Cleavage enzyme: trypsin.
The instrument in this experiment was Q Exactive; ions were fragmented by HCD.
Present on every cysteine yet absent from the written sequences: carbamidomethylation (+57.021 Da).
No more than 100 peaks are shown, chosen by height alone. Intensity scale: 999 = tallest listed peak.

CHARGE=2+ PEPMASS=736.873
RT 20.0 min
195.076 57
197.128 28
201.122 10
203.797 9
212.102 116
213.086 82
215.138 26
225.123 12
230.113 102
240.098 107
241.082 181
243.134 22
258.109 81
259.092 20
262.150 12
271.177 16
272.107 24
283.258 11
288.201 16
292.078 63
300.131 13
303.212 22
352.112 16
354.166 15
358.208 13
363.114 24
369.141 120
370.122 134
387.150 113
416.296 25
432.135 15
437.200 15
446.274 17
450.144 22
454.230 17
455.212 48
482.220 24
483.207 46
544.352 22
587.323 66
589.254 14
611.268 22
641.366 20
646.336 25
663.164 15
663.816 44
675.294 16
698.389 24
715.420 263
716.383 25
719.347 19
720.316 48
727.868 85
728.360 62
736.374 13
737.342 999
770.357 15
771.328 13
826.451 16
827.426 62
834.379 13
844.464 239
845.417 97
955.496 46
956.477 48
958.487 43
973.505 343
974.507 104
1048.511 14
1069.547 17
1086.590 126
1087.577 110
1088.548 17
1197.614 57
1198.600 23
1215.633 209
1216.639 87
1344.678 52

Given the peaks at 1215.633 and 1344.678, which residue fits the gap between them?
Between the peaks lies a gap of 129.045, matching glutamate (E), for which the residue mass is 129.043.

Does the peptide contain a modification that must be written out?
Modifications to report: none.

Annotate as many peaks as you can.
y2 +RK at 303.212, y3 +L at 416.296, y4 +Q at 544.352, y6 +GN at 715.420, y6²⁺ at 358.208, y7 +E at 844.464, y8 +E at 973.505, y9 +I at 1086.590, y10 +E at 1215.633, y11 +E at 1344.678, b2 +QE at 258.109, b3 +E at 387.150, b11²⁺ at 663.816, y5-NH3 at 641.366, y6-NH3 at 698.389, y7-H2O at 826.451, y7-NH3 at 827.426, y8-H2O at 955.496, y8-NH3 at 956.477, y10-H2O at 1197.614, y10-NH3 at 1198.600, b2-H2O at 240.098, b2-NH3 at 241.082, b3-H2O at 369.141, b3-NH3 at 370.122, b4-H2O at 482.220, b4-NH3 at 483.207, b5-H2O at 611.268, a2 at 230.113, prec-H2O²⁺ at 727.868, prec-NH3²⁺ at 728.360, int(EI-CO) at 215.138, int(EI-H2O) at 225.123, int(EI) at 243.134, int(EE) at 259.092, int(GNQ) at 300.131, y8+i at 974.507, y10+i at 1216.639

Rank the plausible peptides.
1. QEEIEEGNQLRK - very strong, 99%

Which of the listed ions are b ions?
b2, b3 and b11.